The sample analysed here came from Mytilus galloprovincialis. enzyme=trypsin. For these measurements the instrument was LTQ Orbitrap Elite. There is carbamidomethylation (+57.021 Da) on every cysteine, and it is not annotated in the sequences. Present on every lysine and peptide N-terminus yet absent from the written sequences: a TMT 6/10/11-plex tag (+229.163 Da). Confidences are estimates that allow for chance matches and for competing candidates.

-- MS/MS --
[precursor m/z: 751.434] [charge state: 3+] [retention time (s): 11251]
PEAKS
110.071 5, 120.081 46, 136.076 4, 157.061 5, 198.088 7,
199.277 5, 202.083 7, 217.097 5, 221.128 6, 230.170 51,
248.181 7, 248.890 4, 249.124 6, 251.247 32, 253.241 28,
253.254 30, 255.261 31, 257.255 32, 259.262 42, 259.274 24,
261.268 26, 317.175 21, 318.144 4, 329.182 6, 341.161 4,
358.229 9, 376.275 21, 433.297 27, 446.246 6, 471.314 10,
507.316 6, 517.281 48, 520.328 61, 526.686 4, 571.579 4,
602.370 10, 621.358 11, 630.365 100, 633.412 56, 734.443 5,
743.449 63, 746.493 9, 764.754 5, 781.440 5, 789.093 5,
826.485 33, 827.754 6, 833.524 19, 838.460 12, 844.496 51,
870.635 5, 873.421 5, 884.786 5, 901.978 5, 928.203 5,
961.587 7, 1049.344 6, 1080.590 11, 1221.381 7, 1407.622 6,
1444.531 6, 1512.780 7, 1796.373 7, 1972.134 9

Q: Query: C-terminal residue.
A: K, that is, lysine.

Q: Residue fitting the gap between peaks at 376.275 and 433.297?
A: The observed gap, 57.022, agrees with the residue mass of glycine (G), 57.021.

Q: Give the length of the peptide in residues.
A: 17 residues.

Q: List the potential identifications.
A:
  N[Deamidated]TALLTFSNVQSLISGK | secure

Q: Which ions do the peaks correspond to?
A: y1 (376.275) | y2 (433.297) | y3 (520.328) | y4 (633.412) | y5 (746.493) | y6 (833.524) | y7 (961.587) | b2 (446.246) | b3 (517.281) | b4 (630.365) | b5 (743.449) | b6 (844.496) | b6-H2O (826.485) | a4 (602.370) | int SN (202.083) | int TF-CO (221.128) | int TF (249.124) | int QSL (329.182) | imm. F (120.081) | cleaved tag (230.170)

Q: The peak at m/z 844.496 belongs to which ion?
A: m/z 844.496 = b6; the first 6 residues (NTALLT), charge 1+.

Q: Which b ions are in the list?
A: b2, b3, b4, b5 and b6.

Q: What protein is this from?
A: VWFD domain-containing protein (MGAL_10B092382A, A0A8B6HNF8), residues 1368 to 1384.